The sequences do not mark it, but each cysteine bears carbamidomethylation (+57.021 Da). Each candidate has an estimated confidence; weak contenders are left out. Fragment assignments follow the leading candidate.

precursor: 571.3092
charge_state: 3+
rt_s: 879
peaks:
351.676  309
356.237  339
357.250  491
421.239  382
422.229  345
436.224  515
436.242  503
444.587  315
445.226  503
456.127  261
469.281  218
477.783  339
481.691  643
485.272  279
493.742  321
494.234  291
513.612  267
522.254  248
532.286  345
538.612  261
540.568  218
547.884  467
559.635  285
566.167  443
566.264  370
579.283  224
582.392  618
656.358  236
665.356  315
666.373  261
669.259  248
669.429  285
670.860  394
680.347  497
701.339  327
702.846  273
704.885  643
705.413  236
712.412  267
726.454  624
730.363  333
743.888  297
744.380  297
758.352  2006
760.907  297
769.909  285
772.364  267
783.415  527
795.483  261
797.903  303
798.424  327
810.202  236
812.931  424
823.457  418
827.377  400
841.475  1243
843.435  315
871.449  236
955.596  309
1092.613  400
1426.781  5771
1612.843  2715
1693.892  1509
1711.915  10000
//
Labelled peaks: 357.250 y(3); 421.239 y(8)^2+; 436.224 b(8)^2+; 477.783 y(9)^2+; 493.742 b(9)^2+; 522.254 b(10)^2+; 582.392 y(5); 656.358 y(12)-H2O^2+; 665.356 y(12)^2+; 669.429 y(6); 701.339 internal PHTHLD; 704.885 y(13)-H2O^2+; 726.454 y(7); 730.363 a(7); 758.352 b(7); 769.909 y(14)-NH3^2+; 783.415 b(15)^2+; 798.424 y(15)-NH3^2+; 823.457 y(8)-H2O; 841.475 y(8); 871.449 b(8); 1426.781 y(13); 1612.843 y(15); 1711.915 precursor
Sequences that fit: {"VGEPHTHLDGSPKPLK": "99%"}
Modified residues: none
Mass error: +0.3 ppm
Share of listed intensity explained: 67%
Neutral mass: 1710.906 Da
Order not shown by the fragments: G2-E3, H5-H7, P12-K13, P14-L15

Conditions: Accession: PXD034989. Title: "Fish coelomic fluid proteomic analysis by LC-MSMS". Sample conditions: organism: Oncorhynchus mykiss. Digestion protease: trypsin. The instrument used was timsTOF Pro.